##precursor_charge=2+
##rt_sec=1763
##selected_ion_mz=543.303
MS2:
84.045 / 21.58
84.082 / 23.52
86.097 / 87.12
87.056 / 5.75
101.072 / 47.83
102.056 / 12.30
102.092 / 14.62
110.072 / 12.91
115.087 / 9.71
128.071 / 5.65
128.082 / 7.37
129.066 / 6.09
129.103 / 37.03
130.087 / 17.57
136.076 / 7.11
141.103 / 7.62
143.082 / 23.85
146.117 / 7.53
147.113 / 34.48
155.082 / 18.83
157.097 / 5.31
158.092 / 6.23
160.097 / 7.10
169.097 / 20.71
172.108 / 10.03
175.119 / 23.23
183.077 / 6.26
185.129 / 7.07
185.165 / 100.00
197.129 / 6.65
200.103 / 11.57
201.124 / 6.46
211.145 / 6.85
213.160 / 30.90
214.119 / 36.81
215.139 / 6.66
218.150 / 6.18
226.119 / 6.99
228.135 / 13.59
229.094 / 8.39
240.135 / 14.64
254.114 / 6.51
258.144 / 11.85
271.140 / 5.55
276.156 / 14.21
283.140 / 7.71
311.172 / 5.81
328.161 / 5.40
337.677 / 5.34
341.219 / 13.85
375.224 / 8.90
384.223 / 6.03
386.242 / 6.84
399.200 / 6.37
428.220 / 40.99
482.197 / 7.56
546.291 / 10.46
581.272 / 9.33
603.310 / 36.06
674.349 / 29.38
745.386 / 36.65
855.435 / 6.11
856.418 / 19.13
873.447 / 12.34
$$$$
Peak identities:
147.113,y1
276.156,y2
375.224,y3
546.291,y5
603.310,y6
674.349,y7
337.677,y7++
745.386,y8
873.447,y9
213.160,b2
341.219,b3
129.103,y1-H2O
130.087,y1-NH3
258.144,y2-H2O
855.435,y9-H2O
856.418,y9-NH3
428.220,y9-H2O++
185.165,a2
115.087,internal AA-CO
129.066,internal AG
143.082,internal AA
172.108,internal QA-CO
200.103,internal QA
214.119,internal NV
228.135,internal VQ
229.094,internal GGN
271.140,internal QAA
328.161,internal QAAG
84.045,immonium E-H2O
84.082,immonium K-NH3
86.097,immonium L/I
87.056,immonium N
101.072,immonium Q
102.056,immonium E
Candidate peptides: {"LVQAAGGNVEK": "almost certain, 99%"}
PTMs: none; Chemical formula: C46H80N14O16; Monoisotopic mass: 1084.5877 Da; Cleavages seen: 8 of 10; Source protein: ATP-dependent Clp protease ATP-binding subunit clpX-like, mitochondrial (CELE_D2030.2, P90788); Location: 310-320; Organism: Caenorhabditis elegans; Measured neutral mass: 1084.591 Da

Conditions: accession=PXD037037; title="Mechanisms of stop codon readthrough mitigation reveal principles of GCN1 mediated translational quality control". Organisms in this study: Caenorhabditis elegans and Homo sapiens. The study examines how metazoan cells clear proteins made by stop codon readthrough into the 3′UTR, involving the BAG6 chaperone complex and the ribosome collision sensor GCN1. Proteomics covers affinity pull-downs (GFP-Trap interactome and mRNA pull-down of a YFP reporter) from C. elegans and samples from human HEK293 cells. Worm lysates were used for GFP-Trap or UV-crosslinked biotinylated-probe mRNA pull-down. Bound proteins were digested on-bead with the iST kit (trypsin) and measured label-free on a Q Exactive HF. Enzymatic digestion was performed using trypsin. Instrument: Q Exactive HF (fragmentation by HCD).